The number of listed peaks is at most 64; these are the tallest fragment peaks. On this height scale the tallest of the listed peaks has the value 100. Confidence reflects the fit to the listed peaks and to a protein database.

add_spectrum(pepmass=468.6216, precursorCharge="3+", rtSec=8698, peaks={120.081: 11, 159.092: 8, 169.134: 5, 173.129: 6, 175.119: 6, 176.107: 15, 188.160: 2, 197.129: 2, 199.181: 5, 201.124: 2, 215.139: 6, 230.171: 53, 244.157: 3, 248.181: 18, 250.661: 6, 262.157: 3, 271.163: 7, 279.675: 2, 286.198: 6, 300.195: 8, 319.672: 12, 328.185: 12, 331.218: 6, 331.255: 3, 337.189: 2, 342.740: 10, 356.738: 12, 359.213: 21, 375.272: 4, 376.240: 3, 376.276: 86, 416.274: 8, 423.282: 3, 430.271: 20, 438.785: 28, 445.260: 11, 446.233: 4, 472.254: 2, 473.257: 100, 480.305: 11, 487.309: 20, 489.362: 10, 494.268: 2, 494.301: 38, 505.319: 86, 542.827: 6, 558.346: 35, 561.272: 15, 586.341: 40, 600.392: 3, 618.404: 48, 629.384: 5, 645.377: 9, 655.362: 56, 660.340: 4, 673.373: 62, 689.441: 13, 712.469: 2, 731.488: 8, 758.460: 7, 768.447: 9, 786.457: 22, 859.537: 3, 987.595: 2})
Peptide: [TMT6plex]-ENISLLEK[TMT6plex]
Confidence: almost certain, 99%
Molecular formula: C57[13C]8H112N12[15N]2O19; Precursor error: -0.5 ppm; Cleavages seen: 7 of 7; Organism: Homo sapiens; Measured neutral mass: 1402.843 Da; Stretches of unproven order: none
Peak assignments: b2 at 473.257, y2 at 505.319, y1 at 376.276, b4 at 673.373, b4-H2O at 655.362, tag ion at 230.171, y3 at 618.404, b3 at 586.341, a3 at 558.346, b5 at 786.457, b1 at 359.213, y2-H2O at 487.309, a2 at 445.260, a4 at 645.377, b5-H2O at 768.447, y4 at 731.488, a5 at 758.460, a1 at 331.218, internal IS-CO at 173.129, y3-H2O at 600.392, y2-H2O 2+ at 244.157, internal IS at 201.124

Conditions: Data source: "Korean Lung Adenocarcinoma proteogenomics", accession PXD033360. The sample originates from Homo sapiens. Experimental condition: material: lung tissue; clinical group: never-smoker lung adenocarcinoma without EGFR or ALK alteration; extract: tryptic peptides, high-pH reversed-phase fraction, global proteome; fraction: 18. Proteins were digested with trypsin. Spectra were acquired by HCD fragmentation; the instrument was Q Exactive.